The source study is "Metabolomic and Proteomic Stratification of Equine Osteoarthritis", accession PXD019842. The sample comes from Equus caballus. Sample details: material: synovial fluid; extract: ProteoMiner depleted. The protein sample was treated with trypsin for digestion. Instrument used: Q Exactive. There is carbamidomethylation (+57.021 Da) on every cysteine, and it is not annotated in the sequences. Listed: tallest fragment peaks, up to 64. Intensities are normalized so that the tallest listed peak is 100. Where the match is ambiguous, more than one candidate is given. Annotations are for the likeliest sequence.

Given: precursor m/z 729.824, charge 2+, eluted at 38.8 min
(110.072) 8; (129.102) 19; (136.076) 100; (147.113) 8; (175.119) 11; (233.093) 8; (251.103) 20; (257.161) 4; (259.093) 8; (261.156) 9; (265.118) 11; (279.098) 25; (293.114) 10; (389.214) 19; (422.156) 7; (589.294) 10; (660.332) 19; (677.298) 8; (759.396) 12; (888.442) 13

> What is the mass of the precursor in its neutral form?
Evaluating 2 × (m/z − 1.00728) gives 1457.633 Da.

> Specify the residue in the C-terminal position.
Lysine, written K.

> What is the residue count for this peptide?
13 residues.

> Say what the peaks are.
y1 +K 147.113, y2 +N 261.156, y4 +GA 389.214, y6 +AE 589.294, y7 +A 660.332, y8 +V 759.396, y9 +E 888.442, b2 +YD 279.098, y1-H2O 129.102, a2 251.103, EE internal 259.093, YE-CO internal 265.118, YE internal 293.114, YEE internal 422.156, Imm-Y 136.076

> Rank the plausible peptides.
YDYEEVAAEGANK
Conf.: 99%

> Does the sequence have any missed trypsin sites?
No site was missed.